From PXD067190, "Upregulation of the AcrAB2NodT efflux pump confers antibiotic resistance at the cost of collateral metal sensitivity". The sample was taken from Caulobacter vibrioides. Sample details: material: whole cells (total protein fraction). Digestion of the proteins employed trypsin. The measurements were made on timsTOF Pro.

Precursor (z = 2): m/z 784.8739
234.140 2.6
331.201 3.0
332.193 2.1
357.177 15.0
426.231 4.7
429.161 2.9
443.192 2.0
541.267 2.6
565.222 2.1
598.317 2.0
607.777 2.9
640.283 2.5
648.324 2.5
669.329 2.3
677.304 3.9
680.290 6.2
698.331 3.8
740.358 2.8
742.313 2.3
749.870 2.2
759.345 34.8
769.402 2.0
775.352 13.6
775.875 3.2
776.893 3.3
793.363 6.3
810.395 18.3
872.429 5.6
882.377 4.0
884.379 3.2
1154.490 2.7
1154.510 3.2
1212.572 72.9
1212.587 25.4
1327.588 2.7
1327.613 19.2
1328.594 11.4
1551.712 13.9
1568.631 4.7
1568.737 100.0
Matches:
- AGLDPENLPESDPSK - fairly high
Modified residues: none | Elemental formula: C66H105N17O27 | Monoisotopic mass: 1567.7366 Da | Share of listed intensity explained: 70% | Bonds covered: 5 of 14 | Organism: Caulobacter vibrioides | Precursor neutral mass: 1567.733 Da | Residues the ladder does not order: A1-L3, P5-N7, P9-D12, P13-K15
Peak identities: 331.201 y3 | 357.177 b4 | 429.161 internal PESD | 680.290 b7-NH3 | 740.358 y14-H2O^2 | 742.313 y7-NH3 | 759.345 y7 | 775.875 precursor-H2O^2 | 793.363 b8-NH3 | 810.395 b8 | 872.429 y8 | 1212.572 y11 | 1327.613 y12 | 1568.737 precursor